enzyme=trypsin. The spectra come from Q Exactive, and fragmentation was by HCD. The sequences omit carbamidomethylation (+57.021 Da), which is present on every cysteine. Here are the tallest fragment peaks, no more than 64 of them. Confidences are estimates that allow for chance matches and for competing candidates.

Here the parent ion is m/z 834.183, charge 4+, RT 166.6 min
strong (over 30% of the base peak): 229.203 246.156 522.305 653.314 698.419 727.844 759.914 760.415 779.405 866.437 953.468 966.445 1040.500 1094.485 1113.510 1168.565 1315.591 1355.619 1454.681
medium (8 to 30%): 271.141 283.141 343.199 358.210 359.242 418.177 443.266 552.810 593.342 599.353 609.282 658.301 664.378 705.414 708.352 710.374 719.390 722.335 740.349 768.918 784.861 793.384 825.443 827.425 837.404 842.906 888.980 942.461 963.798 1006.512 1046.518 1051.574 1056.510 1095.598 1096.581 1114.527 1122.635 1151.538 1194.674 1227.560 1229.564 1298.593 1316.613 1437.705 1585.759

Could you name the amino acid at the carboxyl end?
Residue: arginine (R).

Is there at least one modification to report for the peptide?
Yes. Reportable: oxidation on M22.

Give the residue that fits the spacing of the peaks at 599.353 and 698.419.
The distance between the peaks is 99.066, which fits the residue mass of valine (V), 99.068.

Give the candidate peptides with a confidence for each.
AALSAGKVPPETIDSVIVGNVM[+15.9949]QSSSDAAYLAR (secure)

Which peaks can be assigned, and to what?
246.156 -> y2 | 271.141 -> int(VGN) | 343.199 -> b4 | 359.242 -> y3 | 418.177 -> int(GNVM[+15.9949]) | 522.305 -> y4 | 552.810 -> b12-H2O(2+) | 593.342 -> y5 | 599.353 -> b7 | 653.314 -> int(PPETID) | 658.301 -> y12(2+) | 664.378 -> y6 | 698.419 -> b8 | 710.374 -> b15-H2O(2+) | 719.390 -> b15(2+) | 759.914 -> b16-H2O(2+) | 760.415 -> b16-NH3(2+) | 768.918 -> b16(2+) | 779.405 -> y7 | 784.861 -> y15-NH3(2+) | 842.906 -> y16(2+) | 866.437 -> y8 | 953.468 -> y9 | 1040.500 -> y10 | 1151.538 -> y11-NH3 | 1168.565 -> y11 | 1315.591 -> y12

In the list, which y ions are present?
y2, y3, y4, y5, y6, y7, y8, y9, y10, y11, y12 and y16.

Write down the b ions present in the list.
b4, b7, b8, b15 and b16.